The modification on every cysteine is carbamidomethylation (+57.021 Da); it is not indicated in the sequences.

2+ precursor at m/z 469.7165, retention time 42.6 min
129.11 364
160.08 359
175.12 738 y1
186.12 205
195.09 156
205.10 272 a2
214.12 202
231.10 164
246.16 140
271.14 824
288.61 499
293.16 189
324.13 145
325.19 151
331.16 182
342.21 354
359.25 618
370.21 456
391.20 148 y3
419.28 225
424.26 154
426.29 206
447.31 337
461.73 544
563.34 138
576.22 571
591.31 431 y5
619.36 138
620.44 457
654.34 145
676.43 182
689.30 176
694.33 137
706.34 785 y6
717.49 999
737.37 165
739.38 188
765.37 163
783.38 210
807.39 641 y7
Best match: MTDSLTDR
Certainty: 99%
Molecular formula: C36H63N11O16S
Theoretical neutral mass: 937.4175 Da
Error: +1.0 ppm
Intensity explained: 23%
Bond coverage: 5 of 7
Source protein: Probable transcriptional regulator protein, LuxR family (RHE_CH00857, Q2KBW8)
Measured neutral mass: 937.418 Da
Order taken from the database: S4-L5, T6-D7
Looks chimeric with: REFFGGAR (2+), giving y2 246.16, y6 654.34, b6 694.33, b7 765.37, y7 783.38

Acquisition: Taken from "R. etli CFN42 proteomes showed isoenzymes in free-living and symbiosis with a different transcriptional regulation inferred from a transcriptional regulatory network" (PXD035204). Source organism: Rhizobium etli CFN 42. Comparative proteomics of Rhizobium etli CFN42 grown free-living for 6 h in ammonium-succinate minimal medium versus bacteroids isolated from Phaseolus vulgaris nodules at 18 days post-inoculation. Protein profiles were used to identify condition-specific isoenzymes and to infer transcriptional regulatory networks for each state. Experimental condition: strain: CFN42; material: free-living cells; setting: free-living culture; time: 6 h growth; medium: minimal medium with ammonium chloride and succinate. The sample was digested using trypsin. Mass spectrometer LTQ, fragmentation HCD.